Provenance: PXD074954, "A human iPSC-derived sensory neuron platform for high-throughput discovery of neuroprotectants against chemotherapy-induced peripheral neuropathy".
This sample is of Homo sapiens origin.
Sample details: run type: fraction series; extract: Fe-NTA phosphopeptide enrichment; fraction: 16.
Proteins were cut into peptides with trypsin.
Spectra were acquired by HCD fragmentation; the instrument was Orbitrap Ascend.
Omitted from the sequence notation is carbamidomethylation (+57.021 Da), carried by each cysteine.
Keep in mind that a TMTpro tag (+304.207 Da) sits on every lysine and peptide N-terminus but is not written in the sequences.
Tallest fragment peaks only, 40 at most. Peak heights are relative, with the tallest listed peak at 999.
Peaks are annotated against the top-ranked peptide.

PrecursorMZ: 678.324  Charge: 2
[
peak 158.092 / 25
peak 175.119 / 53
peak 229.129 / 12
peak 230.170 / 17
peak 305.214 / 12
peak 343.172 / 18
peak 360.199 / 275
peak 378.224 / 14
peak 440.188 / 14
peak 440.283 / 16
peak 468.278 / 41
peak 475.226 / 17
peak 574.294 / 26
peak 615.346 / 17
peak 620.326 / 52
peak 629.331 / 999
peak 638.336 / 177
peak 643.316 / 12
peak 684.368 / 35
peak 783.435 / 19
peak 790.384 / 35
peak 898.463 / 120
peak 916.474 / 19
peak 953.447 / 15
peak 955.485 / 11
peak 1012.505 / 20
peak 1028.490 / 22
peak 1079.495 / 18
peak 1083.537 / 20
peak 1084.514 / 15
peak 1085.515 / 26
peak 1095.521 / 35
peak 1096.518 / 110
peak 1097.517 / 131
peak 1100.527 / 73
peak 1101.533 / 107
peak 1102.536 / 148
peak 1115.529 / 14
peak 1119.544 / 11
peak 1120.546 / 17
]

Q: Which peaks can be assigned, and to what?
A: 175.119 y1+ +R, 360.199 y4+ +GGA, 475.226 y5+ +D, 574.294 y6+ +V, 468.278 b1+ +Y, 615.346 b2+ +F, 158.092 y1-NH3+, 229.129 y2-NH3+, 343.172 y4-NH3+, 643.316 y7-H3PO4+, 790.384 y8-H3PO4+, 684.368 b3-H3PO4+, 783.435 b4-H3PO4+, 898.463 b5-H3PO4+, 955.485 b6-H3PO4+, 1012.505 b7-H3PO4+, 1083.537 b8-H3PO4+, 440.283 a1+, 629.331 prec-H3PO4++, 305.214 tag ion

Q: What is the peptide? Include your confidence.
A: YFS(+79.97)VDGGAR
Assignment confidence: highly likely

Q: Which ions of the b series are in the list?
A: b1 and b2.